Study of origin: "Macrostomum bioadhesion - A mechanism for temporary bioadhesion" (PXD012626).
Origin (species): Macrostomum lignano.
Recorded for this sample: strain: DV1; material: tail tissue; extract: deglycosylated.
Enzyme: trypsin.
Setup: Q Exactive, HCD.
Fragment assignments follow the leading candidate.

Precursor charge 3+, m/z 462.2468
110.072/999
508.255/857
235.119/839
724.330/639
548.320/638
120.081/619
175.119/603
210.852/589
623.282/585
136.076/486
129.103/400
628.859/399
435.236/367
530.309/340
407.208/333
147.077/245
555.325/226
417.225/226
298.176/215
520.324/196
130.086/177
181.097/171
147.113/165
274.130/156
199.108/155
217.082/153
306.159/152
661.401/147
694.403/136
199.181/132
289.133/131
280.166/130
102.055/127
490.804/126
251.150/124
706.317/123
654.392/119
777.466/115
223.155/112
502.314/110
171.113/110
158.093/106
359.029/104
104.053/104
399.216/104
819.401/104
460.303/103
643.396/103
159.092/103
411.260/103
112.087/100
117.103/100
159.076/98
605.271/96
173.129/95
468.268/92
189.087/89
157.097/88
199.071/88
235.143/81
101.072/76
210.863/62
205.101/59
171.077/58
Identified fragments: [(104.053, "immonium M"), (110.072, "immonium H"), (112.087, "immonium R-NH3"), (158.093, "y1-NH3"), (171.113, "internal-PT-CO"), (175.119, "y1"), (181.097, "internal-PT-H2O"), (189.087, "internal-TD-CO"), (199.071, "internal-TD-H2O"), (199.108, "internal-PT"), (217.082, "internal-TD"), (235.119, "b2"), (280.166, "internal-PTV-H2O"), (289.133, "y2-NH3"), (298.176, "internal-PTV"), (306.159, "y2"), (407.208, "y3"), (411.260, "internal-PTVL"), (417.225, "b4-H2O"), (435.236, "b4"), (508.255, "y4"), (520.324, "a5"), (530.309, "b5-H2O"), (548.320, "b5"), (605.271, "y5-H2O"), (623.282, "y5"), (643.396, "b6-H2O"), (661.401, "b6"), (706.317, "y6-H2O"), (724.330, "y6"), (819.401, "y7-H2O")]
Proposed sequence: HPTVLLTDTTMR
Probability correct: 99%
Modified residues: none | Molecular formula: C59H101N17O19S | Theoretical neutral mass: 1383.7180 Da | Precursor mass error: +0.4 ppm | Bonds covered: 9 of 11 | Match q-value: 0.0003 | Neutral mass: 1383.719 Da | Order not shown by the fragments: H1-P2, T3-V4